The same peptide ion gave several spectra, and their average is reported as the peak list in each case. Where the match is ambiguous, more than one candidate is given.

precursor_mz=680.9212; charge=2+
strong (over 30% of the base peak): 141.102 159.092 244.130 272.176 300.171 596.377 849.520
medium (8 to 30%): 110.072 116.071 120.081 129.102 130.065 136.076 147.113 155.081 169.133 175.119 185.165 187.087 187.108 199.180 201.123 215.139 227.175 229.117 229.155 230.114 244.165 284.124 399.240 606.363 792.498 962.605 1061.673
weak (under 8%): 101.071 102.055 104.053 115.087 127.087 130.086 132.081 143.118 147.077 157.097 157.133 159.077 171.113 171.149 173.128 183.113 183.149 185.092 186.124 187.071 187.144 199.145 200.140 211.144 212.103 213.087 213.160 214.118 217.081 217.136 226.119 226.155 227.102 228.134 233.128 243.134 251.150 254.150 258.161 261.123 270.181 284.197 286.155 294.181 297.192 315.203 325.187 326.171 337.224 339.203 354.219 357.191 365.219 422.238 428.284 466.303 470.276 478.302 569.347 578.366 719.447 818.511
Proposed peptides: {"LWVLGPVPALAPK": "99%"}
Modifications: none | Molecular formula: C68H109N15O14 | Explained intensity: 41% | Bonds covered: 9 of 12 | Source protein: Replication restart protein PriA (priA, P17888) | Organism: Escherichia coli | Stretches of unproven order: L1-W2, P6-V7, P8-A9
What each peak is: 147.113 -> y1; 244.165 -> y2; 315.203 -> y3; 428.284 -> y4; 596.377 -> y6; 792.498 -> y8; 849.520 -> y9; 962.605 -> y10; 1061.673 -> y11; 300.171 -> b2; 399.240 -> b3; 569.347 -> b5; 129.102 -> y1-H2O; 130.086 -> y1-NH3; 226.155 -> y2-H2O; 297.192 -> y3-H2O; 272.176 -> a2; 254.150 -> internal GPV; 270.181 -> internal VLG; 294.181 -> internal PVP; 365.219 -> internal PVPA; 478.302 -> internal PVPAL; 159.092 -> W immonium

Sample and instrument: Species of origin: Escherichia coli. The fragments were produced by HCD.